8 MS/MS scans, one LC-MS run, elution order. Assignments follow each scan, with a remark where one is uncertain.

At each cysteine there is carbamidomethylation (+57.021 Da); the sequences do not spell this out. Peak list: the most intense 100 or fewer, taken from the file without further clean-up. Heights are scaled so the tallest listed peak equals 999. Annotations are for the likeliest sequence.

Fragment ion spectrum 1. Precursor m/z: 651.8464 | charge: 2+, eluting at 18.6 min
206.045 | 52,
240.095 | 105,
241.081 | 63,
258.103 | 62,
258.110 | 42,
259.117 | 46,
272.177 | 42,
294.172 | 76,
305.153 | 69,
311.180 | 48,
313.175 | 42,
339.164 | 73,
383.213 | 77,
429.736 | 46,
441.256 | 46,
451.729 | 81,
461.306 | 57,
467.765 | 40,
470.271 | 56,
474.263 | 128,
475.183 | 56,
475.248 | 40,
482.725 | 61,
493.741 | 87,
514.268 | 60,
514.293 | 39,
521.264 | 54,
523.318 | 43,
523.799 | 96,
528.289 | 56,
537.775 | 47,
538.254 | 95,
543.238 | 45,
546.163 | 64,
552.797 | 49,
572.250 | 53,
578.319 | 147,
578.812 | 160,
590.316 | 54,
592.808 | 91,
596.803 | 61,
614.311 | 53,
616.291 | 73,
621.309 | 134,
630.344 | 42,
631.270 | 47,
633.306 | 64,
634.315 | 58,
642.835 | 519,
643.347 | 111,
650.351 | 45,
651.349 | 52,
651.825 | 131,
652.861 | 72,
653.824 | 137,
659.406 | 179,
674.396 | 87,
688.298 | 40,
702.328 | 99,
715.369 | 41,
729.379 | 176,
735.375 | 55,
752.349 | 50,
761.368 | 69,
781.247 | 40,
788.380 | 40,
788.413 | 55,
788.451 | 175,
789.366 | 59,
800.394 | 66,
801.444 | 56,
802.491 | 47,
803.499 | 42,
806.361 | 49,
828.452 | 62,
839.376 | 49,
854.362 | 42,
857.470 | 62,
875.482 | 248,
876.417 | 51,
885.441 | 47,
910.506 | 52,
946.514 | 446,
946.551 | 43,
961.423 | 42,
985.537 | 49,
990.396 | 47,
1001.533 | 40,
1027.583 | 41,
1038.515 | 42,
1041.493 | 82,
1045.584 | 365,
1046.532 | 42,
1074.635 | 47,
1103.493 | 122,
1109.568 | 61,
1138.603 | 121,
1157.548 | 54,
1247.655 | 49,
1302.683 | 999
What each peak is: y(6) at 659.41, y(7) at 788.45, y(8) at 875.48, y(9) at 946.51, y(10) at 1045.58, b(2) at 258.11, y(5)-NH3 at 514.29, y(8)-H2O at 857.47, y(8)-NH3^2 at 429.74, y(10)-H2O at 1027.58, y(11)-H2O^2 at 578.32, y(11)-NH3^2 at 578.81, b(2)-H2O at 240.10, b(2)-NH3 at 241.08, b(3)-H2O at 339.16, precursor-H2O^2 at 642.84, precursor at 1302.68
Proposed sequence: EQVASEKAELAK (strong, 85%)
Calculated monoisotopic mass: 1301.6827 Da | Precursor error: -3.4 ppm | Intensity explained: 41% | Bond coverage: 5 of 11 | Organism: Escherichia coli | Neutral mass: 1301.678 Da

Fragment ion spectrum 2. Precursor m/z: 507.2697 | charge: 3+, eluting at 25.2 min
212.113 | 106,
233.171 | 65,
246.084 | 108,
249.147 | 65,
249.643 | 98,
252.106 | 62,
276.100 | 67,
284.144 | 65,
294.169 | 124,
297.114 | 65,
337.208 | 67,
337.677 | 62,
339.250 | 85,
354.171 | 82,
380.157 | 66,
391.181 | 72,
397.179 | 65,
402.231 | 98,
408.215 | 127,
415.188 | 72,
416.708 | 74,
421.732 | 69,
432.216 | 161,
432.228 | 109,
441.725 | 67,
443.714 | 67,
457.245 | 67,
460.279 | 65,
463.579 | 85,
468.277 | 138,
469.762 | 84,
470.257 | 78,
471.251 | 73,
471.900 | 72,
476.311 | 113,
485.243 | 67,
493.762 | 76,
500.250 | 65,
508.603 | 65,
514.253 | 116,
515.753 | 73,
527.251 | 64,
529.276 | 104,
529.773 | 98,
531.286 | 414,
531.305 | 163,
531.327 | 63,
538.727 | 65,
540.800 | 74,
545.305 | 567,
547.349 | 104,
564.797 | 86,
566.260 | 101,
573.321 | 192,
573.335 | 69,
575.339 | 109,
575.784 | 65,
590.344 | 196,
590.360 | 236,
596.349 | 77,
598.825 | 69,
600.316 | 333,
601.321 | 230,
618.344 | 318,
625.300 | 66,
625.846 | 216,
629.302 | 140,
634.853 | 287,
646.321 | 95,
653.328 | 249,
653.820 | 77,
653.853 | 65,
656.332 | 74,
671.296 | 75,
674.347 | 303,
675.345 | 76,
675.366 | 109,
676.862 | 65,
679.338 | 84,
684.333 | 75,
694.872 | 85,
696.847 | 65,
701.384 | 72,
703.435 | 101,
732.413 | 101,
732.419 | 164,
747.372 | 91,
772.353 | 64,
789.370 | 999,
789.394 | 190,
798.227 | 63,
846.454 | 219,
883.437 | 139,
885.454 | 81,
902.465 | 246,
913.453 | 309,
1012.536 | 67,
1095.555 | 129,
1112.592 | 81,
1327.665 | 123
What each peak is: y(3) at 432.22, y(4) at 545.31, y(5) at 674.35, y(5)^2 at 337.68, y(6) at 789.37, y(7) at 902.47, y(9) at 1112.59, y(10)^2 at 634.85, b(2) at 252.11, b(3) at 408.22, b(5) at 618.34, b(7) at 846.45, y(3)-NH3 at 415.19, y(5)-H2O at 656.33, y(6)-NH3 at 772.35, y(9)-NH3 at 1095.56, y(10)-H2O^2 at 625.85, y(11)-NH3^2 at 694.87, b(3)-NH3 at 391.18, b(10)-NH3^2 at 600.32, b(11)-H2O at 1327.67, y(5) M+1 at 675.35
Proposed sequence: (+43.01)-AHRPIIDELQER (strong, 85%)
Calculated monoisotopic mass: 1518.7903 Da | Precursor error: -2.0 ppm | Intensity explained: 37% | Bond coverage: 7 of 11 | Organism: Escherichia coli | Neutral mass: 1518.787 Da

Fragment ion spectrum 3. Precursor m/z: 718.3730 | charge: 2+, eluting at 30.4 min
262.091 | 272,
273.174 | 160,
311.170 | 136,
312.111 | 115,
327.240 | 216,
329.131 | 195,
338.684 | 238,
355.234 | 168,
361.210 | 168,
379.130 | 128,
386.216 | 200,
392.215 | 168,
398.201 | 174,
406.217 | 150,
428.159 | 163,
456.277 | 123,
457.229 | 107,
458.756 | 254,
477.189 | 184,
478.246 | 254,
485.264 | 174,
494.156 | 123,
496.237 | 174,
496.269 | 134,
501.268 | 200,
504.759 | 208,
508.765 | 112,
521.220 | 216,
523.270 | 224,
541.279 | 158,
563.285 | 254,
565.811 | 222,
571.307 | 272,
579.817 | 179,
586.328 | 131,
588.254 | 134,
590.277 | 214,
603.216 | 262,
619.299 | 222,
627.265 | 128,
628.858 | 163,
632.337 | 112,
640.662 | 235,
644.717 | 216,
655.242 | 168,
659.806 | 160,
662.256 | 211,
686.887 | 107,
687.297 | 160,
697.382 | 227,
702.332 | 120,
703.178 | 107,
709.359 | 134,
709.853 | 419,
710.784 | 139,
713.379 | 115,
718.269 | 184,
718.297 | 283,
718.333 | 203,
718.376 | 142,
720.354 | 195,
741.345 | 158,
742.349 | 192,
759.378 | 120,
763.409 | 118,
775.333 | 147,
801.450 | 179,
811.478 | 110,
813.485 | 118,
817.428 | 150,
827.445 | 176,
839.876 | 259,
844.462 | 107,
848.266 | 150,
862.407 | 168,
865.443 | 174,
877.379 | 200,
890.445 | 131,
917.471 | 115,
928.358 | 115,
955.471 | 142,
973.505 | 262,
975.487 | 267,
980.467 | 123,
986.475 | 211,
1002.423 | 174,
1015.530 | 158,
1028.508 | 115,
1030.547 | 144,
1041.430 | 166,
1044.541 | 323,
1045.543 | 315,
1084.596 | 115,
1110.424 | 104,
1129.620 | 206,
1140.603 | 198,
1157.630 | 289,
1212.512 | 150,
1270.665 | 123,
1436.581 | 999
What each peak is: b(6) at 586.33, b(10) at 973.51, b(11) at 1044.54, b(12) at 1157.63, b(10)-H2O^2 at 478.25, b(12)-NH3 at 1140.60, b(11) M+1 at 1045.54
Proposed sequence: VSVGDKTQTGALIM(+15.99) (very weak, 30%)
Neutral mass: 1434.731 Da

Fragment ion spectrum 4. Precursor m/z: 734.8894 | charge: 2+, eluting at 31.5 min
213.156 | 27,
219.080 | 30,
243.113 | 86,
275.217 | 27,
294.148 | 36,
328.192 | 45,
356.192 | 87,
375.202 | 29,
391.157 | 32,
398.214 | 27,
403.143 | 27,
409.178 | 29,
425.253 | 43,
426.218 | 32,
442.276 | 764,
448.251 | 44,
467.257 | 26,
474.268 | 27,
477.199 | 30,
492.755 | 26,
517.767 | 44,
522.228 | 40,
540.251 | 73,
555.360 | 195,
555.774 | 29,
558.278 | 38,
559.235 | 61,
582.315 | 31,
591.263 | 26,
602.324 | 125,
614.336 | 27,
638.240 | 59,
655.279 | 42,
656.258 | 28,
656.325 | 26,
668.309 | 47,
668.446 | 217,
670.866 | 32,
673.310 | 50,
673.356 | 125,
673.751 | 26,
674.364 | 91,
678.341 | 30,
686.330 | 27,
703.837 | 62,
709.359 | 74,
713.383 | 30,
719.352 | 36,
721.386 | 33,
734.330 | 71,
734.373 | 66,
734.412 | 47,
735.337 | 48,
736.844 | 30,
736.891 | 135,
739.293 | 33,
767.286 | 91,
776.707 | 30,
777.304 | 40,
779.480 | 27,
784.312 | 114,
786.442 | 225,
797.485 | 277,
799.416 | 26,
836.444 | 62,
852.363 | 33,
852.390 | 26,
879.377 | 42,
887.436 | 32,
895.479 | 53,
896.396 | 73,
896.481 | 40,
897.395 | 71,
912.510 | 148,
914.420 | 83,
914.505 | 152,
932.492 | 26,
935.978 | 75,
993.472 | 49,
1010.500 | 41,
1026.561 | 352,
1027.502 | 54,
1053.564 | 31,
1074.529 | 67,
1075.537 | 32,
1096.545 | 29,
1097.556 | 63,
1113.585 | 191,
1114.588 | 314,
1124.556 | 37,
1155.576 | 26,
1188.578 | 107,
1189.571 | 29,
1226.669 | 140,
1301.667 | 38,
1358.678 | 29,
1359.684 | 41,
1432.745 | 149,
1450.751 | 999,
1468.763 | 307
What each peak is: y(4) at 442.28, y(5) at 555.36, y(6) at 668.45, y(7) at 797.49, y(8) at 912.51, y(9) at 1026.56, y(10) at 1113.59, y(11) at 1226.67, y(12)^2 at 670.87, b(3) at 356.19, b(8) at 914.42, b(9) at 1027.50, b(10) at 1124.56, y(4)-NH3 at 425.25, y(7)-H2O at 779.48, y(8)-NH3 at 895.48, y(8)-NH3^2 at 448.25, b(7)-NH3 at 784.31, precursor at 1468.76, y(8)-NH3 M+1 at 896.48
Proposed sequence: QNLSNDELLPVAR (very strong, 99%)
Calculated monoisotopic mass: 1467.7682 Da | Precursor error: -2.7 ppm | Intensity explained: 38% | Bond coverage: 10 of 12 | Organism: Escherichia coli | Neutral mass: 1467.764 Da

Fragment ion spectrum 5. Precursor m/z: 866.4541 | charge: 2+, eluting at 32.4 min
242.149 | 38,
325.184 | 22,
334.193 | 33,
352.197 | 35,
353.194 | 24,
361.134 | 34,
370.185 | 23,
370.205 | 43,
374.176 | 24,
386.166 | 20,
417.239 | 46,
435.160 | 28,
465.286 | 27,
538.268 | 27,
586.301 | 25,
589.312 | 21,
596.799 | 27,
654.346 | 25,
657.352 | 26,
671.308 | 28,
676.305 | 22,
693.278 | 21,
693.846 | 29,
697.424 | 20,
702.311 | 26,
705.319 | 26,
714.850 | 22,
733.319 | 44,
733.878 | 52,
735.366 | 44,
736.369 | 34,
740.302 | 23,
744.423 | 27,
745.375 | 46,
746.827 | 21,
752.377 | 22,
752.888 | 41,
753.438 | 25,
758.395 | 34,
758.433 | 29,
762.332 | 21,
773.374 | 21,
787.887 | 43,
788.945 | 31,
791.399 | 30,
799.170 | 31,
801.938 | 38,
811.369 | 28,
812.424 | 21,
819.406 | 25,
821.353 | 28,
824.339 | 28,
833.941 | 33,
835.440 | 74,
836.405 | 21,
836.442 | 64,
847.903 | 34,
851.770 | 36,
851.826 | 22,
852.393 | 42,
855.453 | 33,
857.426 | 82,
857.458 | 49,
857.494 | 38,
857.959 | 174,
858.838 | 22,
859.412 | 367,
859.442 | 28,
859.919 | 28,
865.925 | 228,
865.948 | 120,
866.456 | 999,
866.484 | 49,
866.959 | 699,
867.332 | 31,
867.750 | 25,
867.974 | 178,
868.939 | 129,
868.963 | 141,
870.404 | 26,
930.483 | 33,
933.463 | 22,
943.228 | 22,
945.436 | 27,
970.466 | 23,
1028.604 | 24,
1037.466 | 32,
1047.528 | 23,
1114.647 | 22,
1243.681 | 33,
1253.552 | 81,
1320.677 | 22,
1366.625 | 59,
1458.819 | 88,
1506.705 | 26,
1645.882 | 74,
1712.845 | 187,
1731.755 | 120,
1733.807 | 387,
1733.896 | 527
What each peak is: y(7) at 744.42, y(8) at 857.49, y(11) at 1114.65, y(12) at 1243.68, y(14) at 1458.82, b(4) at 361.13, b(8) at 762.33, b(10)-H2O at 970.47, precursor-H2O^2 at 857.46, precursor-NH3^2 at 857.96, precursor^2 at 866.46, precursor^2 M+1 at 866.96
Proposed sequence: GTDSKESGIIQGDLIAK (weak, 40%)
Neutral mass: 1730.894 Da

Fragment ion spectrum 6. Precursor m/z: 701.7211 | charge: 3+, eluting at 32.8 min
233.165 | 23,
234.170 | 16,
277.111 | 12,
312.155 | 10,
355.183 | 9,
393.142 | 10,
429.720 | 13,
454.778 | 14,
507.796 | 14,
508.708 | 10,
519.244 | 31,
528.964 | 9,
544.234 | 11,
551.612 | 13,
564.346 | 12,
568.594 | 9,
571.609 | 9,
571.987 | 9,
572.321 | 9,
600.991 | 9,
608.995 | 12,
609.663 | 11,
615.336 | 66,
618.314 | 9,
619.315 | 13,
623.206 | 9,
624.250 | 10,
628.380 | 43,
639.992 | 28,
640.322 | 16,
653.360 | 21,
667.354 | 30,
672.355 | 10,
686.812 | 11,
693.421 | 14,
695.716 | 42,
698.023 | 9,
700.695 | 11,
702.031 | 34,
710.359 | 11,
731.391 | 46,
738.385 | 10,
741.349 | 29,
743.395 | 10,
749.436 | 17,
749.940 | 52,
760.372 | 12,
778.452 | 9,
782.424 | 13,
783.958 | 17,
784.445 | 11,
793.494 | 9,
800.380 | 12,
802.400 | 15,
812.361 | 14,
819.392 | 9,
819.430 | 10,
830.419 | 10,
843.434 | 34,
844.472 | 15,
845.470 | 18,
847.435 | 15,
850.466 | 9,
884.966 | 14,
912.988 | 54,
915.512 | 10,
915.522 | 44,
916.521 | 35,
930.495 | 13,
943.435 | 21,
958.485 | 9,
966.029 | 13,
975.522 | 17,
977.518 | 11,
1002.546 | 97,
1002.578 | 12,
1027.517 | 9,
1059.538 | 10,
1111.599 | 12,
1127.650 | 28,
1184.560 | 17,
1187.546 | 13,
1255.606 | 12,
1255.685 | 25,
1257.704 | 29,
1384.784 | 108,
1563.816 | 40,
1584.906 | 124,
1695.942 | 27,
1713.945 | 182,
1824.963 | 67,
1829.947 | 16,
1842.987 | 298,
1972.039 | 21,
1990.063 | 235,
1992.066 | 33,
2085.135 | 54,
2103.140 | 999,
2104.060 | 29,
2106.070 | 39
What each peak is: y(6) at 628.38, y(9)^2 at 507.80, y(10) at 1127.65, y(12) at 1384.78, y(13)^2 at 749.44, y(14) at 1584.91, y(15) at 1713.95, y(15)^3 at 571.99, y(16) at 1842.99, y(17) at 1990.06, b(4) at 519.24, b(12)^2 at 738.39, b(16) at 1829.95, y(14)-H2O^2 at 783.96, y(14)-NH3^2 at 784.45, y(15)-H2O at 1695.94, y(16)-H2O at 1824.96, y(16)-H2O^2 at 912.99, y(17)-H2O at 1972.04, b(7)-NH3 at 830.42, b(8)-H2O at 958.49, a(2) at 233.17, precursor-H2O^3 at 695.72, precursor at 2103.14, y(15)^3 M+1 at 572.32
Proposed sequence: LFEESLKEIETRPGSIVR (very strong, 99%)
Calculated monoisotopic mass: 2102.1372 Da | Precursor error: +2.0 ppm | Intensity explained: 63% | Bond coverage: 10 of 17 | Organism: Escherichia coli | Neutral mass: 2102.141 Da

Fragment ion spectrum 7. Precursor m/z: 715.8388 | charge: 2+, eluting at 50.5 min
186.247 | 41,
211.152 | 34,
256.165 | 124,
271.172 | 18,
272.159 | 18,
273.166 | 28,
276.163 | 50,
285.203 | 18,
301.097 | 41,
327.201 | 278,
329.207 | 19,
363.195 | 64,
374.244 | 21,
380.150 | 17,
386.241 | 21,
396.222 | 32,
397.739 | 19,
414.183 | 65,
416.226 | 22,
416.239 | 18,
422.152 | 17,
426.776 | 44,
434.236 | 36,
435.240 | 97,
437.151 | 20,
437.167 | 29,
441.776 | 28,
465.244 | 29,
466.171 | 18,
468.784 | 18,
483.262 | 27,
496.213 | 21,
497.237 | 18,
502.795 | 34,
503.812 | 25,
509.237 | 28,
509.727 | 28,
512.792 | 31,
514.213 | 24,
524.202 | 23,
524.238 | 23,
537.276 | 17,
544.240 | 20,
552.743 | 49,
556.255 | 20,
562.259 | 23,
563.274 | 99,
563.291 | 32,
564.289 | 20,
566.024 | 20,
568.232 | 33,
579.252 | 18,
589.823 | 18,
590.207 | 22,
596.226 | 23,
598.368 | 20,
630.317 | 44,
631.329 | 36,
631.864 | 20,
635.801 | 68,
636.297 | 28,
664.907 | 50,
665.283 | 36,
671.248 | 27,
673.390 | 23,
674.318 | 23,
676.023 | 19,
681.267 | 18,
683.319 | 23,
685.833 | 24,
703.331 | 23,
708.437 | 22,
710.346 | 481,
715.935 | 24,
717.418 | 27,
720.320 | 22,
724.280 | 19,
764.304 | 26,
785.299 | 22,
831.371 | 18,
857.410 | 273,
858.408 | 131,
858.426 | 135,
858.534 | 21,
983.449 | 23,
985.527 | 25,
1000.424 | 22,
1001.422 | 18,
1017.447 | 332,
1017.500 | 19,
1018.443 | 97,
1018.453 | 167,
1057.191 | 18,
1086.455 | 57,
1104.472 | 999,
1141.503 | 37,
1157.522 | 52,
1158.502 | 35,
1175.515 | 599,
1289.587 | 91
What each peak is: y(2) at 276.16, y(3) at 363.20, y(4) at 434.24, y(5) at 563.27, y(6) at 710.35, y(7) at 857.41, y(8) at 1017.45, y(9) at 1104.47, y(9)^2 at 552.74, y(10) at 1175.52, b(2) at 256.17, b(3) at 327.20, y(4)-H2O at 416.23, y(8)-NH3 at 1000.42, y(9)-H2O at 1086.46, y(9)-NH3^2 at 544.24, y(10)-H2O at 1157.52, y(10)-NH3 at 1158.50, y(10)-H2O^2 at 579.25, y(11)-H2O^2 at 635.80, b(4)-H2O at 396.22, b(5)-H2O at 556.26, b(6)-H2O at 703.33, internal-IAS at 272.16, internal-ASCF at 466.17, y(11)-H2O^2 M+1 at 636.30, y(7) M+1 at 858.41, y(8)-NH3 M+1 at 1001.42, y(8) M+1 at 1018.44, y(8) M+1 at 1018.45
Proposed sequence: (+43.01)-VIASCFFEASTR (strong, 85%)
Calculated monoisotopic mass: 1429.6660 Da | Precursor error: -2.1 ppm | Intensity explained: 67% | Bond coverage: 9 of 11 | Organism: Escherichia coli | Neutral mass: 1429.663 Da

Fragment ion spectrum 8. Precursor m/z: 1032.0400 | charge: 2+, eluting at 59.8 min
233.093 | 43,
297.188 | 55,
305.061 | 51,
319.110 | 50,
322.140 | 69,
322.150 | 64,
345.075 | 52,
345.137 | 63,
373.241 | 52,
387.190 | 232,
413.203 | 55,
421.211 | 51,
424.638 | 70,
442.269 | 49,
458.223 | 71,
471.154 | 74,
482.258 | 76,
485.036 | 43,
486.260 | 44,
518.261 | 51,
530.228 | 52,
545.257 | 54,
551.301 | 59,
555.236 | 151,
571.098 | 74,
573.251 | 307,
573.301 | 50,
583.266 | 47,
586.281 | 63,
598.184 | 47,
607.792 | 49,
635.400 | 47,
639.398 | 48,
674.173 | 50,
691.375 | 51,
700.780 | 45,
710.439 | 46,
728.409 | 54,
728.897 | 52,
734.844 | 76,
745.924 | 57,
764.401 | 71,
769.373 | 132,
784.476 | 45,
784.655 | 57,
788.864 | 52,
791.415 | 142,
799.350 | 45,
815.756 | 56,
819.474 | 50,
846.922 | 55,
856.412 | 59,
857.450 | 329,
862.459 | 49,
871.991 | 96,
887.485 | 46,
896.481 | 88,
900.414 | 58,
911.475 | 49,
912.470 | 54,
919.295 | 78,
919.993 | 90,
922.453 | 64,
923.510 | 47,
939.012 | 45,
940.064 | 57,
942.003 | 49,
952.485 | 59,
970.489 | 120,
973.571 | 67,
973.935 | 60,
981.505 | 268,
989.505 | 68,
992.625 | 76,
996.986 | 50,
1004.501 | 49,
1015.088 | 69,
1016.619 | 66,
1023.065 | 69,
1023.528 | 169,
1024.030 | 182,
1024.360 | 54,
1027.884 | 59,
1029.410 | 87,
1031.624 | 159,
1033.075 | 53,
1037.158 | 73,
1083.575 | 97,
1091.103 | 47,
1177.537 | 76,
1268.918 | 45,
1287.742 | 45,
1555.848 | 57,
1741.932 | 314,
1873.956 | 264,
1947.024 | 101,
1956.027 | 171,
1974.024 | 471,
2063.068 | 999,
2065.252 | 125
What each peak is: y(3) at 322.14, y(4) at 421.21, y(9) at 981.51, y(14)^2 at 745.92, y(18)^2 at 939.01, b(4) at 345.14, b(5) at 458.22, b(6) at 573.25, b(8) at 769.37, b(9) at 856.41, b(17) at 1741.93, b(19) at 1974.02, b(6)-H2O at 555.24, b(17)-H2O^2 at 862.46, b(19)-H2O at 1956.03, a(6) at 545.26, precursor-NH3^2 at 1023.53, precursor at 2063.07, internal-TGID at 387.19, internal-DKVV at 442.27, precursor-NH3^2 M+1 at 1024.03
Proposed sequence: DATGIDPVSLIAFDKVVMTA (very strong, 99%)
Calculated monoisotopic mass: 2062.0656 Da | Precursor error: -0.1 ppm | Intensity explained: 42% | Bond coverage: 10 of 19 | Organism: Escherichia coli | Neutral mass: 2062.065 Da

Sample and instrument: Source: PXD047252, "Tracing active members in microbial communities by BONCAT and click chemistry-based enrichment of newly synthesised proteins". Species listed for the study: Saccharomyces cerevisiae and Escherichia coli str. K-12 substr. W3110. The study develops a workflow to enrich newly synthesised proteins labelled by BONCAT (azidohomoalanine) using click chemistry and streptavidin affinity capture for metaproteomics. It was tested on a mixture of AHA-labelled E. coli shifted from glucose to lactose and unlabelled yeast. It was then applied to a laboratory biogas reactor community shifted from glucose to ethanol. Recorded for this sample: extract: newly synthesised protein eluate (amino acid-blocked streptavidin beads). The proteins had been digested by trypsin. Acquisition was done on Bruker Daltonics timsTOF series.